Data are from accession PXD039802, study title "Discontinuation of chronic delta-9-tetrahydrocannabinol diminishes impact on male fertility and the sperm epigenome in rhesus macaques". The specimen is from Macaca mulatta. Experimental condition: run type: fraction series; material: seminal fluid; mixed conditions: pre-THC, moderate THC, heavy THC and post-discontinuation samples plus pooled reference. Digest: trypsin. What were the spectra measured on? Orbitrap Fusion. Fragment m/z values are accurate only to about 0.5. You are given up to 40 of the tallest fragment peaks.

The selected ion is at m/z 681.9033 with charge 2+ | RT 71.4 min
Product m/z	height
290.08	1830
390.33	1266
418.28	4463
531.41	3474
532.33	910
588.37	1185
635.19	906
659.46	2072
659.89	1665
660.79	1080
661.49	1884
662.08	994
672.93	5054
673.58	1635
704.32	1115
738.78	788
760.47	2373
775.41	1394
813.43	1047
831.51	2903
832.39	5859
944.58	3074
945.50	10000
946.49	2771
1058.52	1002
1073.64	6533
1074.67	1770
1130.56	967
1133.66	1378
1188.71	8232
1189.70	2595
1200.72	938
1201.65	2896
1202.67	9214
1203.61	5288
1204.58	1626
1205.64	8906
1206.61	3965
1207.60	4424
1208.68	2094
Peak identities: 290.08 -> y2 +DR; 704.32 -> y6; 775.41 -> y7 +A; 832.39 -> y8 +G; 945.50 -> y9 +L; 418.28 -> b1 +[+304.2071]-L; 531.41 -> b2 +L; 588.37 -> b3 +G; 659.46 -> b4 +A; 760.47 -> b5 +T; 831.51 -> b6 +A; 944.58 -> b7 +I; 1073.64 -> b8 +E; 1188.71 -> b9 +D; 813.43 -> b6-18; 390.33 -> a1; 672.93 -> precursor-18^2; 946.49 -> y9 13C; 1074.67 -> b8 13C; 1189.70 -> b9 13C
Candidates:
- [+304.2071]-LLGATAIEDR | 99%
Formula: C53[13C]7H104N14[15N]2O19 | Calculated monoisotopic mass: 1361.7839 Da | Error: +6.0 ppm | Share of listed intensity explained: 57%